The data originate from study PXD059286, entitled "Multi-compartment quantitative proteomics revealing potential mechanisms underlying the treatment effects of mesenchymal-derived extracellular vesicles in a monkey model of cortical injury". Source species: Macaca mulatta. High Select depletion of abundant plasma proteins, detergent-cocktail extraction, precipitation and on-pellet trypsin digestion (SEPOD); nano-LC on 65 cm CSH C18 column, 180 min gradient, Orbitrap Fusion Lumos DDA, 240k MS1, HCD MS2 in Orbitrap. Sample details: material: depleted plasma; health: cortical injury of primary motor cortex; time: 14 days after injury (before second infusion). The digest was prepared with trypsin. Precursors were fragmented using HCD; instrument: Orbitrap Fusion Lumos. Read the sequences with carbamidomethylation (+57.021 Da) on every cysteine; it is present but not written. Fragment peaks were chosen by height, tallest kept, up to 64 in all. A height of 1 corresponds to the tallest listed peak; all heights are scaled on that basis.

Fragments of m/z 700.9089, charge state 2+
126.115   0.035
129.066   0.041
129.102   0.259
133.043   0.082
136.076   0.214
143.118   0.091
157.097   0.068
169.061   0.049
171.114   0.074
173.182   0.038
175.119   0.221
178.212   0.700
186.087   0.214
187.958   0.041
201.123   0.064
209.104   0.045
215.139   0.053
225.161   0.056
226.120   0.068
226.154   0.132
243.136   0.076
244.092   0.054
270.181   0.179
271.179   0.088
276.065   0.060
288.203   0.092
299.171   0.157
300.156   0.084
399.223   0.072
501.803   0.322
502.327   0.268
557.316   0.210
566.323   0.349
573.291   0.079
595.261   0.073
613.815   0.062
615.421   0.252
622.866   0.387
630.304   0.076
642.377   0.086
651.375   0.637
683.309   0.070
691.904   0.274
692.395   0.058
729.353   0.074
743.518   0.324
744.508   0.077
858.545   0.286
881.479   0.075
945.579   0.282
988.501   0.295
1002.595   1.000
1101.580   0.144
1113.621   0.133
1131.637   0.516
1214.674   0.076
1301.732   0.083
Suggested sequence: VGLEGSDKLTILR
Reliability: secure, 99%
Modified residues: none
Chemical formula: C61H109N17O20
Monoisotopic mass: 1399.8035 Da
Precursor mass error: -0.2 ppm
Backbone bonds with an ion: 11 of 12
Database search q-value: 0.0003
Specificity: one end was not made by the enzyme
Stretches of unproven order: T10-I11
Interpreted peaks: 175.119 y1 | 288.203 y2 | 502.327 y4 | 615.421 y5 | 743.518 y6 | 858.545 y7 | 945.579 y8 | 1002.595 y9 | 501.803 y9(2+) | 1131.637 y10 | 566.323 y10(2+) | 622.866 y11(2+) | 1301.732 y12 | 651.375 y12(2+) | 157.097 b2 | 270.181 b3 | 399.223 b4 | 1113.621 b11 | 557.316 b11(2+) | 271.179 y2-17 | 642.377 y12-18(2+) | 881.479 b9-18 | 129.102 a2 | 691.904 p-18(2+) | 692.395 p-17(2+) | 143.118 internal GL-28 | 171.114 internal GL | 215.139 internal LT | 243.136 internal LE | 300.156 internal GLE